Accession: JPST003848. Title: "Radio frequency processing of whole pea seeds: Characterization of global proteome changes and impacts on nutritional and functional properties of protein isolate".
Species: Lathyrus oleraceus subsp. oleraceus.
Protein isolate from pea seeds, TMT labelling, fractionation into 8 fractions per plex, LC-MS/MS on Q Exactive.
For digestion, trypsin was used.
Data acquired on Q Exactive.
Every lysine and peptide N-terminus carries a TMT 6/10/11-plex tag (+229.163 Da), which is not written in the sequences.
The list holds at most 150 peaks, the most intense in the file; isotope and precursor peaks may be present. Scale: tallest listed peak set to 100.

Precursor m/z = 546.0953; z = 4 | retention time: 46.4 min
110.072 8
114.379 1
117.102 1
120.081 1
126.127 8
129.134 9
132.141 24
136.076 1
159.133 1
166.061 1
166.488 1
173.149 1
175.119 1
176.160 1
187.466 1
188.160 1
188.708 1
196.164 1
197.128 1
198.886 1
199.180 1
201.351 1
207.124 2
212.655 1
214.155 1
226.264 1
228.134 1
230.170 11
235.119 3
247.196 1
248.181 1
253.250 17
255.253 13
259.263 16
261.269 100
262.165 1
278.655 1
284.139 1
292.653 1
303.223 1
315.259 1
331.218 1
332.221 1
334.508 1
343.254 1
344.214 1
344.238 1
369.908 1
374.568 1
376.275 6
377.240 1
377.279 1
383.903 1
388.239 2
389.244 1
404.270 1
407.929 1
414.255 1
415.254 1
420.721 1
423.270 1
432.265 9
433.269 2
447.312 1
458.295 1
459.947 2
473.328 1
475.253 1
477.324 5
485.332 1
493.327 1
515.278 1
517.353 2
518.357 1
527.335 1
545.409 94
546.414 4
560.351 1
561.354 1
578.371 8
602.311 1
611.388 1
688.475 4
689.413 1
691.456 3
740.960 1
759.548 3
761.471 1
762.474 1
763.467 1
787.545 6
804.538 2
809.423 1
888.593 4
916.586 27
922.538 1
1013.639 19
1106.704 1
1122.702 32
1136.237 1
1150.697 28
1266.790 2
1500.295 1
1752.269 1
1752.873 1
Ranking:
1. TKVEPHVQLLTTK [0.99]
Calculated mass: 2180.3501 Da
Precursor mass error: +0.9 ppm
Intensity explained: 36%
Cleavages seen: 11 of 12
Measured neutral mass: 2180.352 Da
Stretches of unproven order: V7-Q8
Peaks accounted for: imm(H) 110.072, tag reporter 126.127, tag reporter 129.134, intact tag 230.170, a1 303.223, b1 331.218, b1 iso1 332.221, y1 376.275, y1 iso1 377.279, b8+++ 459.947, y2 477.324, y3 578.371, b2 688.475, b8++ 689.413, y4 691.456, a3 759.548, b3 787.545, y5 804.538, a4 888.593, b4 916.586, b5 1013.639, a6 1122.702, b6 1150.697